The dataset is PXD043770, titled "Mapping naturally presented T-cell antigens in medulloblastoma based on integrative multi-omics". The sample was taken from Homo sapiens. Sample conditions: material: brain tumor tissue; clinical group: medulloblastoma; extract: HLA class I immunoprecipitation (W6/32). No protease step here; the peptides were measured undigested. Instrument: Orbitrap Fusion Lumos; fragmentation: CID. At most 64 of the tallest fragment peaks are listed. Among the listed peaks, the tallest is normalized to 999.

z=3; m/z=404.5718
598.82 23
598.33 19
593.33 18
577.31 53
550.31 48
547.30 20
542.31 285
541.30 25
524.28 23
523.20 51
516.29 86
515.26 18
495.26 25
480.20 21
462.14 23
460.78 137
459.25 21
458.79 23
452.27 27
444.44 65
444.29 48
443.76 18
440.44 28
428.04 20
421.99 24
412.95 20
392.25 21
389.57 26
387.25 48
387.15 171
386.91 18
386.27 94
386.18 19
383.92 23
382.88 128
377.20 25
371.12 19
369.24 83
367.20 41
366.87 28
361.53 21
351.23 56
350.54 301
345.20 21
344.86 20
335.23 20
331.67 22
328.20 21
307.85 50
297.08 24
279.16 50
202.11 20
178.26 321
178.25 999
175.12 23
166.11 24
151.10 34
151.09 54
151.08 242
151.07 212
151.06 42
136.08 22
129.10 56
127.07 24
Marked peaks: 175.12 y1 +R | 166.11 y2^2+ +R | 279.16 y4^2+ +PE | 392.25 y6^2+ +LL | 460.78 y7^2+ +H | 542.31 b4 | 328.20 b5^2+ +L | 136.08 imm Y
Putative IDs:
1. KYHLLPERR | high, 90%
Modifications: none; Elemental formula: C55H90N18O13; Calculated mass: 1210.6935 Da; Precursor mass error: +0.1 ppm; Intensity explained: 13%; Cleavages seen: 6 of 8